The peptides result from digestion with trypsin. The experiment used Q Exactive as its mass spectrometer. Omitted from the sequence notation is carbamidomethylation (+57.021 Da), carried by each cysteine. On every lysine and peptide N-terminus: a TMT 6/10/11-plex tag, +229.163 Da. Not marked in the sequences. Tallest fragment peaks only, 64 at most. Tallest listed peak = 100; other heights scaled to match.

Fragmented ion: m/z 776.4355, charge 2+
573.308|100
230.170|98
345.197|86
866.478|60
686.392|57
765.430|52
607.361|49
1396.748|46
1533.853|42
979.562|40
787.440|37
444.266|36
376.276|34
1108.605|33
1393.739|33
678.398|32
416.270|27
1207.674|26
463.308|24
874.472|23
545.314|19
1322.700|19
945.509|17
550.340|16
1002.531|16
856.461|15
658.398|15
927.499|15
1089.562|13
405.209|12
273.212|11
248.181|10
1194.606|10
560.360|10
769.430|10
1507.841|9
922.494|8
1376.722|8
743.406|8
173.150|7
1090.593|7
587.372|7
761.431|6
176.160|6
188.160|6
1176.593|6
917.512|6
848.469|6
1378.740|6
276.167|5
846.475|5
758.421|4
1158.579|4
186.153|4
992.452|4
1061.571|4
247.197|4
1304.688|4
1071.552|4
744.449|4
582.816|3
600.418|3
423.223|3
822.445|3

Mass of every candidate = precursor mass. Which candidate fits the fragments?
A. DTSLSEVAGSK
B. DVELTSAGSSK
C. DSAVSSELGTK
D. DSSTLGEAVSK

Answer: B (DVELTSAGSSK). b and y ions matched in the spectrum: 6 for A, 20 for B, 4 for C and 6 for D.

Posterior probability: 0.99
What each peak is: 573.308 b3; 230.170 whole tag; 345.197 b1; 866.478 y7; 686.392 b4; 765.430 y6; 607.361 y4; 979.562 y8; 787.440 b5; 444.266 b2; 376.276 y1; 1108.605 y9; 678.398 y5; 416.270 a2; 1207.674 y10; 463.308 y2; 874.472 b6; 545.314 a3; 945.509 b7; 550.340 y3; 1002.531 b8; 856.461 b6-H2O; 658.398 a4; 927.499 b7-H2O; 1089.562 b9; 769.430 b5-H2O; 1090.593 y9-H2O; 1176.593 b10; 917.512 a7; 848.469 y7-H2O; 846.475 a6; 1158.579 b10-H2O; 1061.571 a9; 1071.552 b9-H2O